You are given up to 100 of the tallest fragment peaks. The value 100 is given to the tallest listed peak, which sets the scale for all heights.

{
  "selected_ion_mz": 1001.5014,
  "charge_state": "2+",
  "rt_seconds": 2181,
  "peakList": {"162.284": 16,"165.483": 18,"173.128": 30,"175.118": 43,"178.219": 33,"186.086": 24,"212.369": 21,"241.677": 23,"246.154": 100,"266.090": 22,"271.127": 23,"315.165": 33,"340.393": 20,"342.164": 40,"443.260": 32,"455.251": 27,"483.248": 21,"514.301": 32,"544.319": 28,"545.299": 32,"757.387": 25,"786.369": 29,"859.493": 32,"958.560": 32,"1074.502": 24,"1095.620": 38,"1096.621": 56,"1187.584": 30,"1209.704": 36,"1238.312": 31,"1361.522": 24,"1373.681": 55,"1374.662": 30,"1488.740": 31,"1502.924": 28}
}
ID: SINASGVSVISETPDIAN(deam)AR
Probability correct: 90%
Close rivals: none
Modified residues: deamidation on N18
Chemical formula: C83H140N24O33
Error: -6.6 ppm
Explained intensity: 33%
Bond coverage: 8 of 19
Protein match: Oxidoreductase domain protein (Fjoh_3447, A5FEA6)
Location: 178-197
Peaks accounted for:
175.118 y1 +R
246.154 y2 +A
545.299 y5 +IAN(deam)
757.387 y7 +PD
1074.502 y10 +SET
1187.584 y11 +I
1373.681 y13 +SV
315.165 b3 +SIN
173.128 a2

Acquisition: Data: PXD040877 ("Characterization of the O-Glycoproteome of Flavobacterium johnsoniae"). The origin of the sample is Flavobacterium johnsoniae UW101. Cells fractionated into membrane, soluble and culture fluid; SDS-PAGE, 12 gel bands excised, in-gel trypsin digestion; label-free LC-MS/MS on Orbitrap Fusion Lumos. Enzyme used for proteolysis: trypsin. The instrument used was Orbitrap Fusion Lumos.